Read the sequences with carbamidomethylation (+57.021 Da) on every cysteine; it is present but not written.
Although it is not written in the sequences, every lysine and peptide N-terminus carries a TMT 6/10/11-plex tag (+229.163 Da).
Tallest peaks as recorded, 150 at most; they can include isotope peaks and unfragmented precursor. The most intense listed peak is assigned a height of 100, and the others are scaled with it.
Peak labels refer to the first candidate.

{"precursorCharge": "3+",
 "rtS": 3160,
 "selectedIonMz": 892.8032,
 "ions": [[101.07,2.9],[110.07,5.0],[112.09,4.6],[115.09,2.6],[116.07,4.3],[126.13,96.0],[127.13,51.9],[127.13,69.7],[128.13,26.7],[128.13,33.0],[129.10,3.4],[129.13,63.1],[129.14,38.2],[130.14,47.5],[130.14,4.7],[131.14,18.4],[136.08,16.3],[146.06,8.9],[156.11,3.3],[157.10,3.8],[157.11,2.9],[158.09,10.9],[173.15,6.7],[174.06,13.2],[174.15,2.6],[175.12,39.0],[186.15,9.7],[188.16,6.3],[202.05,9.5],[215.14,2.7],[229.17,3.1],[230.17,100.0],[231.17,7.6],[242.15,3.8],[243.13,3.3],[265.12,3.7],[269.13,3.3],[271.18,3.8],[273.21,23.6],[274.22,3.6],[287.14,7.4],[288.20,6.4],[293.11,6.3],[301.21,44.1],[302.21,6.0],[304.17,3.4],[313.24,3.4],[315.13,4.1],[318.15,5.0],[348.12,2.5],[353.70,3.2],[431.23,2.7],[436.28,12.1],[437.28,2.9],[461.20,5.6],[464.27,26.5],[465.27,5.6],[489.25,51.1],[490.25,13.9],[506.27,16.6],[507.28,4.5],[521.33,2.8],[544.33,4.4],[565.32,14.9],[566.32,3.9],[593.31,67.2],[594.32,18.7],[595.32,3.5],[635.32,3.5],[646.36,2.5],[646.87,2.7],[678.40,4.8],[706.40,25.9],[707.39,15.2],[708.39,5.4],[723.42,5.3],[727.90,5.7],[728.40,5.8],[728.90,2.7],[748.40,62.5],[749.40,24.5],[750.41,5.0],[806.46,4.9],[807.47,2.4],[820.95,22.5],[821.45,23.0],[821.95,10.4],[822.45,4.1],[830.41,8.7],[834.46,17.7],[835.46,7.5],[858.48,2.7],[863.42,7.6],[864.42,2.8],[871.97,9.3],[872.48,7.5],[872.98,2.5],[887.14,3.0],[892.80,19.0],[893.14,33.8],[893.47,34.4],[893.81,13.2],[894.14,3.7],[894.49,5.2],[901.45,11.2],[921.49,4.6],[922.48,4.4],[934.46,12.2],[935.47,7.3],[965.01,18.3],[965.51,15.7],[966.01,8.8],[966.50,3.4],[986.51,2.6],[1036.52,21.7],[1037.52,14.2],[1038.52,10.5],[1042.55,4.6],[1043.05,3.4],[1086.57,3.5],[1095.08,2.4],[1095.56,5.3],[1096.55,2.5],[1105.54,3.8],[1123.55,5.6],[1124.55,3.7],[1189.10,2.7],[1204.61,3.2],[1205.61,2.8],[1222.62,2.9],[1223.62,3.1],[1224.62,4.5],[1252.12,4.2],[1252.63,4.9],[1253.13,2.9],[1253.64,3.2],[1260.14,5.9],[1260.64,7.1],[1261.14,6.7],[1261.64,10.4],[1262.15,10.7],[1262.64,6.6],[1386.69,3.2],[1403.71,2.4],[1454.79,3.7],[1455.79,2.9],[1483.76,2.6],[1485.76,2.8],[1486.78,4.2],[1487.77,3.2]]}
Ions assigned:
Imm-Q	101.07
Imm-R-NH3	112.09
tag reporter	126.13
tag reporter	127.13
tag reporter	127.13
tag reporter	128.13
tag reporter	128.13
tag reporter	129.13
tag reporter	129.14
tag reporter	130.14
tag reporter	130.14
tag reporter	131.14
Imm-Y	136.08
y1-H2O	157.11
y1-NH3	158.09
y1	175.12
int EL-CO	215.14
whole tag	230.17
whole tag 13C	231.17
int LQ	242.15
int EL	243.13
int YE-CO	265.12
y2-NH3	271.18
a1	273.21
a1 13C	274.22
y2	288.20
int YE	293.11
b1	301.21
b1 13C	302.21
int EW(diox)	348.12
a2	436.28
a2 13C	437.28
int LEW(diox)	461.20
b2	464.27
b2 13C	465.27
y3-NH3	489.25
y3-NH3 13C	490.25
y3	506.27
y3 13C	507.28
int YK	521.33
int KAD	544.33
a3	565.32
a3 13C	566.32
b3	593.31
b3 13C	594.32
b3 13C2	595.32
y4	635.32
y8^2	646.36
y8^2 13C	646.87
a4	678.40
b4	706.40
int YKAD	707.39
int YKAD 13C	708.39
y9^2	727.90
y9^2 13C	728.40
y9^2 13C2	728.90
y5	748.40
y5 13C	749.40
y5 13C2	750.41
a5	806.46
a5 13C	807.47
y11^2	820.95
y11^2 13C	821.45
y11^2 13C2	821.95
y11^2 13C3	822.45
b5	834.46
b5 13C	835.46
y6	863.42
y6 13C	864.42
b11^2	871.97
b11^2 13C	872.48
b11^2 13C2	872.98
p^3	892.80
p^3 13C	893.14
p^3 13C2	893.47
p^3 13C3	893.81
b6	921.49
y7	934.46
y7 13C	935.47
b13^2	965.01
b13^2 13C	965.51
b13^2 13C2	966.01
b13^2 13C3	966.50
b7	1036.52
b7 13C	1037.52
b7 13C2	1038.52
y15^2	1042.55
y15^2 13C	1043.05
b8-H2O	1105.54
b8	1123.55
b8 13C	1124.55
b9-H2O	1204.61
b9-H2O 13C	1205.61
b9	1222.62
b9 13C	1223.62
b9 13C2	1224.62
y9	1454.79
y9 13C	1455.79
Suggested sequence: AYELQSDSVYKADLEW(diox)LR (0.90)
Modifications: dioxidation on W16 | Molecular formula: C115[13C]8H188N26[15N]2O38 | Mass error: +1.1 ppm | Matched intensity: 86% | Bond coverage: 17 of 17 | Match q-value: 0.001 | From protein: Nebulin (Neb, A0A571BF58) | Species: Mus musculus | Neutral mass: 2675.388 Da | Residues whose order the peaks leave open: none

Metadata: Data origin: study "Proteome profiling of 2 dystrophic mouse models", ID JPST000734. Taxonomy: Mus musculus. The sample: strain: C57BL/6 background; material: tibialis anterior muscle; health: mixed: healthy and Duchenne muscular dystrophy models; time: 16 weeks of age; multiplexed genotypes: wild type, mdx, mdx52 (3 mice each); fraction: IEF fraction 35. Cleavage enzyme: trypsin. MS instrument: Q Exactive | fragmentation: HCD.